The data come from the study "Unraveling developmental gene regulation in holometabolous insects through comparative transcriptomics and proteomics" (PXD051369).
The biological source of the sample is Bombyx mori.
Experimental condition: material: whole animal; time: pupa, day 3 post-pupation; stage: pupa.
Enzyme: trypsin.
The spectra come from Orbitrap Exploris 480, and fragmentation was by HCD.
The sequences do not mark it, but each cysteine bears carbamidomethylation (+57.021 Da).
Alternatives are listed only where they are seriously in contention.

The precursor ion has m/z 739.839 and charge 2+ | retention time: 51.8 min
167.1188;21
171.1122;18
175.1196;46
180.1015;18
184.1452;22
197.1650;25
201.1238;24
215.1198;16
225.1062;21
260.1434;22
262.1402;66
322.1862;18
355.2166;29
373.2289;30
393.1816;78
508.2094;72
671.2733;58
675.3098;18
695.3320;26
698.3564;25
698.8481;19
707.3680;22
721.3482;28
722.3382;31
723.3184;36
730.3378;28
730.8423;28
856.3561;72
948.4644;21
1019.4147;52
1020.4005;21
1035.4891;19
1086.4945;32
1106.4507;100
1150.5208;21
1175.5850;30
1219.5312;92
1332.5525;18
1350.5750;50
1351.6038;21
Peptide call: KMLSYGQYN[+0.9840]MDK (confidence 0.99)
Calculated monoisotopic mass: 1477.6581 Da
Share of listed intensity explained: 57%
Bond coverage: 10 of 11
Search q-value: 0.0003
Matched peaks: y2 (262.1402); y3 (393.1816); y4 (508.2094); y5 (671.2733); y7 (856.3561); y8 (1019.4147); y9 (1106.4507); y10 (1219.5312); y11 (1350.5750); b2 (260.1434); b3 (373.2289); b9 (1086.4945); b11 (1332.5525); b3-H2O (355.2166); int LS (201.1238)